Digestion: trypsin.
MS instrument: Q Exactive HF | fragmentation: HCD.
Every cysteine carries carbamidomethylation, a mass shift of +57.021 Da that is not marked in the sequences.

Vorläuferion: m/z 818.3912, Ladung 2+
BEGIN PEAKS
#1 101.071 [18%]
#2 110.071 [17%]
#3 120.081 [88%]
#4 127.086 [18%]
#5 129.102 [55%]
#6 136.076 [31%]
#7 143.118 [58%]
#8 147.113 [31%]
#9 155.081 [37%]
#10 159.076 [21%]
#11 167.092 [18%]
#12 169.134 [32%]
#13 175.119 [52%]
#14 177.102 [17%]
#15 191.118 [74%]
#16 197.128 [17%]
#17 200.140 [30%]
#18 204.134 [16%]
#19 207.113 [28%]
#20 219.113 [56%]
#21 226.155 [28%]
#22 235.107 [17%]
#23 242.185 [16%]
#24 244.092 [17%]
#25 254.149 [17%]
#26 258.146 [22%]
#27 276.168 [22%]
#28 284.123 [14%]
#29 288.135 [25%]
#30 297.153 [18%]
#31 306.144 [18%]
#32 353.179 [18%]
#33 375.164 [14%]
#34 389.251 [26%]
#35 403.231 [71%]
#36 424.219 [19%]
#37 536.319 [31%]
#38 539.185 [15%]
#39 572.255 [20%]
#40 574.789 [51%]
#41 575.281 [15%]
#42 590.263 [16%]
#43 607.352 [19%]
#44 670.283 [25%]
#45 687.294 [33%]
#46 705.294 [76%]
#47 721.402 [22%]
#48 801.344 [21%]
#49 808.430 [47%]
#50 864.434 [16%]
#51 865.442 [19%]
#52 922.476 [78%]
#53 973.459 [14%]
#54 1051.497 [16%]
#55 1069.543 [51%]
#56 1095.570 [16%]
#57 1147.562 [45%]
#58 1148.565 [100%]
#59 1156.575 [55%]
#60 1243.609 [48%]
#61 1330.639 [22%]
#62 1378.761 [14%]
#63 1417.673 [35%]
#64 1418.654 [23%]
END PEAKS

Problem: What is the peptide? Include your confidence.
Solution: AFSSSSFNSNAFLTR
Probability: 0.99

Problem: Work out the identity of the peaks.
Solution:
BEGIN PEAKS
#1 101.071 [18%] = unassigned
#2 110.071 [17%] = unassigned
#3 120.081 [88%] = Imm-F
#4 127.086 [18%] = unassigned
#5 129.102 [55%] = unassigned
#6 136.076 [31%] = unassigned
#7 143.118 [58%] = unassigned
#8 147.113 [31%] = unassigned
#9 155.081 [37%] = unassigned
#10 159.076 [21%] = unassigned
#11 167.092 [18%] = unassigned
#12 169.134 [32%] = unassigned
#13 175.119 [52%] = y1+
#14 177.102 [17%] = unassigned
#15 191.118 [74%] = a2+
#16 197.128 [17%] = unassigned
#17 200.140 [30%] = unassigned
#18 204.134 [16%] = unassigned
#19 207.113 [28%] = unassigned
#20 219.113 [56%] = b2+
#21 226.155 [28%] = unassigned
#22 235.107 [17%] = unassigned
#23 242.185 [16%] = unassigned
#24 244.092 [17%] = unassigned
#25 254.149 [17%] = unassigned
#26 258.146 [22%] = unassigned
#27 276.168 [22%] = y2+
#28 284.123 [14%] = unassigned
#29 288.135 [25%] = b3-H2O+
#30 297.153 [18%] = unassigned
#31 306.144 [18%] = b3+
#32 353.179 [18%] = unassigned
#33 375.164 [14%] = b4-H2O+
#34 389.251 [26%] = y3+
#35 403.231 [71%] = unassigned
#36 424.219 [19%] = unassigned
#37 536.319 [31%] = y4+
#38 539.185 [15%] = unassigned
#39 572.255 [20%] = unassigned
#40 574.789 [51%] = unassigned
#41 575.281 [15%] = unassigned
#42 590.263 [16%] = unassigned
#43 607.352 [19%] = y5+
#44 670.283 [25%] = unassigned
#45 687.294 [33%] = unassigned
#46 705.294 [76%] = unassigned
#47 721.402 [22%] = y6+
#48 801.344 [21%] = unassigned
#49 808.430 [47%] = y7+
#50 864.434 [16%] = unassigned
#51 865.442 [19%] = unassigned
#52 922.476 [78%] = y8+
#53 973.459 [14%] = unassigned
#54 1051.497 [16%] = unassigned
#55 1069.543 [51%] = y9+
#56 1095.570 [16%] = unassigned
#57 1147.562 [45%] = unassigned
#58 1148.565 [100%] = unassigned
#59 1156.575 [55%] = y10+
#60 1243.609 [48%] = y11+
#61 1330.639 [22%] = y12+
#62 1378.761 [14%] = unassigned
#63 1417.673 [35%] = y13+
#64 1418.654 [23%] = unassigned
END PEAKS

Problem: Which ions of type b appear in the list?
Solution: b2 and b3.

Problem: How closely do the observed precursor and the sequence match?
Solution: Since the calculated m/z is 818.3917, the error works out to -0.6 ppm.